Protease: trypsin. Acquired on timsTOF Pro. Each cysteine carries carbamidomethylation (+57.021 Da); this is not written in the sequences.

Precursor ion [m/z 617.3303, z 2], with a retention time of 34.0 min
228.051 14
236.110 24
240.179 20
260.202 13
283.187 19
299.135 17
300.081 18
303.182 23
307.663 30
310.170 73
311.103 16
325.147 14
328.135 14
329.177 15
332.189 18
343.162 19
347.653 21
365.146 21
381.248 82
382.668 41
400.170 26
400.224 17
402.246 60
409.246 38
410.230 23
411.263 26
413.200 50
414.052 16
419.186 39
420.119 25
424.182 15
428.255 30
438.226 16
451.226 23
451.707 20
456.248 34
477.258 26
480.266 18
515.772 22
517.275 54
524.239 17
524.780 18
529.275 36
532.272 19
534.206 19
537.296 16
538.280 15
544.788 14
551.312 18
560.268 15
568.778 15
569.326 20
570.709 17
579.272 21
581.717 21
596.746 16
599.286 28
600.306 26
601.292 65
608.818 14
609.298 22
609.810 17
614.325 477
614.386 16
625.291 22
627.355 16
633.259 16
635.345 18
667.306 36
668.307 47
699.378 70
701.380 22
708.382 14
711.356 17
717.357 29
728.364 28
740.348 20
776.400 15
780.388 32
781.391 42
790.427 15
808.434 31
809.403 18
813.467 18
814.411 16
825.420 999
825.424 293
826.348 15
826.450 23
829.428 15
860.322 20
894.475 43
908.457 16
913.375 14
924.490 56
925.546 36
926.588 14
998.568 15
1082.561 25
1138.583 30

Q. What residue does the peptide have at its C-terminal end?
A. Arginine (R).

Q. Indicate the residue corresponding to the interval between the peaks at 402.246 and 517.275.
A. The separation is 115.029, consistent with aspartate (D) at residue mass 115.027.

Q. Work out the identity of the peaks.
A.
y3 303.18
y4 402.25
y5 517.28
y6 614.33
y6^2+ 307.66
y7 728.36
y8 825.42
y9 924.49
b3 310.17
b4 409.25
y7-17 711.36
b7-18 699.38
b8-18 814.41
a4 381.25
parent-17^2+ 608.82
internal DVAG 343.16
internal PNPD 424.18

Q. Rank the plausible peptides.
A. [-17.0265]-QVVVPNPDVAGR - near certain

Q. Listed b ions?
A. b3 and b4.

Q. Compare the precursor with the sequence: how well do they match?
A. Since the calculated m/z is 617.3329, the error works out to -4.3 ppm.

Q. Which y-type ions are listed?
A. y3, y4, y5, y6, y7, y8 and y9.

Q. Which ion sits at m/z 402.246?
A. Ion: y4. m/z: 402.246. Corresponds to the last 4 residues (VAGR), charge 1+.